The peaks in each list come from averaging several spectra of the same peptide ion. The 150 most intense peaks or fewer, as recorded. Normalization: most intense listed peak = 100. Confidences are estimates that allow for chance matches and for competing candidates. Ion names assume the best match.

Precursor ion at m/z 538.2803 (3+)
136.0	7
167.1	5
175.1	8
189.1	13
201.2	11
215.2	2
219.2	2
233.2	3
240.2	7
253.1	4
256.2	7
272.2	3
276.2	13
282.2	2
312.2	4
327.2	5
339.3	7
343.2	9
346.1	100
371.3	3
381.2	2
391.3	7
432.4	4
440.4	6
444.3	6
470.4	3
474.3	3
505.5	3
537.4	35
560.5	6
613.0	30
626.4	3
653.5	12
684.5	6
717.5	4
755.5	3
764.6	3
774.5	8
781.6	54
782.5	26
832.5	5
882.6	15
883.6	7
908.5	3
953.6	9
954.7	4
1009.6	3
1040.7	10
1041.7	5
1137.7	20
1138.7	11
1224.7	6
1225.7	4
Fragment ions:
440.4 y3
684.5 y5
781.6 y6
391.3 y6^2
882.6 y7
953.6 y8
1040.7 y9
1137.7 y10
1224.7 y11
613.0 y11^2
189.1 b2
276.2 b3
832.5 b9
764.6 y6-NH3
560.5 y10-H2O^2
371.3 b4-H2O
782.5 y6 isotope
883.6 y7 isotope
954.7 y8 isotope
1041.7 y9 isotope
1138.7 y10 isotope
1225.7 y11 isotope
Putative IDs: {"MGSISPSATPFPHRK": 0.99}
PTMs: none; Theoretical neutral mass: 1611.8191 Da

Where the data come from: The biological material was derived from Zea mays. The peptide ions were fragmented by HCD. The fragment scans are low resolution (about ±0.5 m/z).